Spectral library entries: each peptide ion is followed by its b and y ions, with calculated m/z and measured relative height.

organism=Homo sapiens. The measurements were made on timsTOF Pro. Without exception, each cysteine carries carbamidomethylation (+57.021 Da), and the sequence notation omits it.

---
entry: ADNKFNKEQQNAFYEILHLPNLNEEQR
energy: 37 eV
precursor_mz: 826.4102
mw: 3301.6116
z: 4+
peakList:
- {mz: 303.1775, intensity: 5.3, label: "y2"}
- {mz: 429.2092, intensity: 37.9, label: "b4"}
- {mz: 432.2201, intensity: 21.6, label: "y3"}
- {mz: 500.2463, intensity: 62.6, label: "y8²⁺"}
- {mz: 538.2620, intensity: 78.4, label: "b9²⁺"}
- {mz: 556.7884, intensity: 67.4, label: "y9²⁺"}
- {mz: 576.2776, intensity: 10.5, label: "b5"}
- {mz: 602.2913, intensity: 51.6, label: "b10²⁺"}
- {mz: 625.3178, intensity: 99.5, label: "y10²⁺"}
- {mz: 659.3127, intensity: 55.3, label: "b11²⁺"}
- {mz: 675.3057, intensity: 56.3, label: "y5"}
- {mz: 681.8599, intensity: 30.0, label: "y11²⁺"}
- {mz: 690.3206, intensity: 35.8, label: "b6"}
- {mz: 694.8313, intensity: 38.4, label: "b12²⁺"}
- {mz: 738.4019, intensity: 38.9, label: "y12²⁺"}
- {mz: 768.3655, intensity: 52.6, label: "b13²⁺"}
- {mz: 788.3897, intensity: 37.4, label: "y6"}
- {mz: 802.9232, intensity: 100.0, label: "y13²⁺"}
- {mz: 818.4155, intensity: 21.6, label: "b7"}
- {mz: 849.8972, intensity: 40.0, label: "b14²⁺"}
- {mz: 884.4548, intensity: 46.3, label: "y14²⁺"}
- {mz: 902.4326, intensity: 44.2, label: "y7"}
- {mz: 914.4185, intensity: 54.2, label: "b15²⁺"}
- {mz: 957.9891, intensity: 34.2, label: "y15²⁺"}
- {mz: 970.9605, intensity: 50.5, label: "b16²⁺"}
- {mz: 993.5076, intensity: 38.4, label: "y16²⁺"}
- {mz: 999.4854, intensity: 97.4, label: "y8"}
- {mz: 1027.5026, intensity: 86.9, label: "b17²⁺"}
- {mz: 1050.5291, intensity: 32.1, label: "y17²⁺"}
- {mz: 1075.5167, intensity: 44.2, label: "b9"}
- {mz: 1096.0320, intensity: 27.4, label: "b18²⁺"}
- {mz: 1112.5695, intensity: 22.1, label: "y9"}
- {mz: 1114.5583, intensity: 35.3, label: "y18²⁺"}
- {mz: 1152.5740, intensity: 46.3, label: "b19²⁺"}
- {mz: 1203.5753, intensity: 29.0, label: "b10"}
- {mz: 1249.6284, intensity: 28.4, label: "y10"}
- {mz: 1362.7124, intensity: 18.9, label: "y11"}
- {mz: 1475.7965, intensity: 21.1, label: "y12"}

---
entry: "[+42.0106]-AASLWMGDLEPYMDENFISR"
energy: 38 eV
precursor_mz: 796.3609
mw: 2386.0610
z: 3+
peakList:
- {mz: 262.1510, intensity: 42.8, label: "y2"}
- {mz: 272.1241, intensity: 52.0, label: "b3"}
- {mz: 375.2350, intensity: 29.2, label: "y3"}
- {mz: 385.2082, intensity: 56.5, label: "b4"}
- {mz: 506.2318, intensity: 59.7, label: "y8²⁺"}
- {mz: 522.3035, intensity: 39.0, label: "y4"}
- {mz: 571.2875, intensity: 61.0, label: "b5"}
- {mz: 636.2899, intensity: 75.3, label: "y10²⁺"}
- {mz: 636.3464, intensity: 100.0, label: "y5"}
- {mz: 702.3279, intensity: 39.6, label: "b6"}
- {mz: 757.3532, intensity: 41.6, label: "y12²⁺"}
- {mz: 759.3494, intensity: 64.9, label: "b7"}
- {mz: 765.3890, intensity: 33.8, label: "y6"}
- {mz: 880.4159, intensity: 83.1, label: "y7"}
- {mz: 1011.4564, intensity: 35.1, label: "y8"}
- {mz: 1116.5031, intensity: 27.3, label: "b10"}
- {mz: 1174.5198, intensity: 15.6, label: "y9"}
- {mz: 1271.5725, intensity: 48.7, label: "y10"}
- {mz: 1400.6151, intensity: 27.9, label: "y11"}

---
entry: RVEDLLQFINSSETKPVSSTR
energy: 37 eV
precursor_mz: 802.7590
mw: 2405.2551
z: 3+
peakList:
- {mz: 385.2194, intensity: 39.8, label: "b3"}
- {mz: 387.7271, intensity: 67.2, label: "y7²⁺"}
- {mz: 557.8164, intensity: 63.4, label: "b9²⁺"}
- {mz: 613.3304, intensity: 45.7, label: "b5"}
- {mz: 646.3519, intensity: 100.0, label: "y6"}
- {mz: 646.8257, intensity: 53.2, label: "y12²⁺"}
- {mz: 658.3539, intensity: 50.0, label: "b11²⁺"}
- {mz: 726.4145, intensity: 44.6, label: "b6"}
- {mz: 774.4468, intensity: 12.4, label: "y7"}
- {mz: 854.4730, intensity: 13.4, label: "b7"}
- {mz: 875.4945, intensity: 31.7, label: "y8"}
- {mz: 1001.5414, intensity: 19.9, label: "b8"}
- {mz: 1004.5371, intensity: 27.4, label: "y9"}
- {mz: 1292.6440, intensity: 14.0, label: "y12"}

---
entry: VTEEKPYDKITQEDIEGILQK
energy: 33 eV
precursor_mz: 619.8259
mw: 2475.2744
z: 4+
peakList:
- {mz: 275.1714, intensity: 100.0, label: "y2"}
- {mz: 459.2086, intensity: 53.6, label: "b4"}
- {mz: 501.3395, intensity: 59.0, label: "y4"}
- {mz: 558.3610, intensity: 7.1, label: "y5"}
- {mz: 587.3035, intensity: 49.6, label: "b5"}
- {mz: 687.4036, intensity: 67.7, label: "y6"}
- {mz: 800.4876, intensity: 49.6, label: "y7"}
- {mz: 838.9043, intensity: 63.8, label: "b14²⁺"}
- {mz: 915.5146, intensity: 40.2, label: "y8"}
- {mz: 962.4465, intensity: 46.5, label: "b8"}
- {mz: 1074.0652, intensity: 34.6, label: "y18²⁺"}
- {mz: 1172.6157, intensity: 37.0, label: "y10"}

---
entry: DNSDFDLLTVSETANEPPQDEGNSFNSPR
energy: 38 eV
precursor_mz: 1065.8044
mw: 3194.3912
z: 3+
peakList:
- {mz: 359.2037, intensity: 66.2, label: "y3"}
- {mz: 579.2045, intensity: 83.8, label: "b5"}
- {mz: 620.3151, intensity: 6.8, label: "y5"}
- {mz: 694.2314, intensity: 37.8, label: "b6"}
- {mz: 707.3471, intensity: 47.3, label: "y6"}
- {mz: 722.8262, intensity: 81.7, label: "y13²⁺"}
- {mz: 787.3475, intensity: 80.4, label: "y14²⁺"}
- {mz: 807.3156, intensity: 68.3, label: "b7"}
- {mz: 844.3690, intensity: 43.2, label: "y15²⁺"}
- {mz: 878.4115, intensity: 60.2, label: "y8"}
- {mz: 879.8875, intensity: 39.9, label: "y16²⁺"}
- {mz: 920.3996, intensity: 57.4, label: "b8"}
- {mz: 930.4114, intensity: 100.0, label: "y17²⁺"}
- {mz: 994.9327, intensity: 6.1, label: "y18²⁺"}
- {mz: 1007.4541, intensity: 58.1, label: "y9"}
- {mz: 1021.4473, intensity: 58.1, label: "b9"}
- {mz: 1038.4487, intensity: 17.6, label: "y19²⁺"}
- {mz: 1087.9829, intensity: 43.2, label: "y20²⁺"}
- {mz: 1122.4811, intensity: 68.9, label: "y10"}
- {mz: 1138.5067, intensity: 65.5, label: "y21²⁺"}
- {mz: 1309.1042, intensity: 42.6, label: "y24²⁺"}
- {mz: 1347.5924, intensity: 24.3, label: "y12"}
- {mz: 1444.6451, intensity: 23.6, label: "y13"}
- {mz: 1687.7307, intensity: 53.4, label: "y15"}

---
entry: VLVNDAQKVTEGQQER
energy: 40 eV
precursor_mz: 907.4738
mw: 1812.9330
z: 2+
peakList:
- {mz: 541.2980, intensity: 70.5, label: "b5"}
- {mz: 740.3937, intensity: 100.0, label: "b7"}
- {mz: 847.3904, intensity: 55.7, label: "y7"}
- {mz: 868.4887, intensity: 55.7, label: "b8"}
- {mz: 946.4589, intensity: 72.7, label: "y8"}
- {mz: 967.5571, intensity: 30.7, label: "b9"}
- {mz: 1074.5538, intensity: 69.3, label: "y9"}

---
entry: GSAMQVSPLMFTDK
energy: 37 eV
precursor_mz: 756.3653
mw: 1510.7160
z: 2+
peakList:
- {mz: 262.1397, intensity: 56.3, label: "y2"}
- {mz: 347.1384, intensity: 61.9, label: "b4"}
- {mz: 363.1874, intensity: 62.7, label: "y3"}
- {mz: 475.1970, intensity: 71.4, label: "b5"}
- {mz: 510.2558, intensity: 56.3, label: "y4"}
- {mz: 574.2654, intensity: 56.3, label: "b6"}
- {mz: 641.2963, intensity: 100.0, label: "y5"}
- {mz: 661.2974, intensity: 53.2, label: "b7"}
- {mz: 851.4332, intensity: 46.0, label: "y7"}
- {mz: 938.4652, intensity: 61.9, label: "y8"}
- {mz: 1002.4747, intensity: 46.0, label: "b10"}
- {mz: 1037.5336, intensity: 76.2, label: "y9"}
- {mz: 1149.5431, intensity: 58.7, label: "b11"}
- {mz: 1165.5922, intensity: 35.7, label: "y10"}
- {mz: 1296.6327, intensity: 38.1, label: "y11"}

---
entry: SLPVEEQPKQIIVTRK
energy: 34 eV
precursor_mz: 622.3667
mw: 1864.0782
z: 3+
peakList:
- {mz: 503.3300, intensity: 77.8, label: "y4"}
- {mz: 541.8558, intensity: 50.7, label: "y9²⁺"}
- {mz: 605.8851, intensity: 59.0, label: "y10²⁺"}
- {mz: 616.4141, intensity: 45.8, label: "y5"}
- {mz: 729.4981, intensity: 78.5, label: "y6"}
- {mz: 734.9277, intensity: 53.5, label: "y12²⁺"}
- {mz: 781.9431, intensity: 7.6, label: "b14²⁺"}
- {mz: 784.4620, intensity: 68.1, label: "y13²⁺"}
- {mz: 832.9883, intensity: 100.0, label: "y14²⁺"}
- {mz: 857.5567, intensity: 16.0, label: "y7"}
- {mz: 1082.7045, intensity: 39.6, label: "y9"}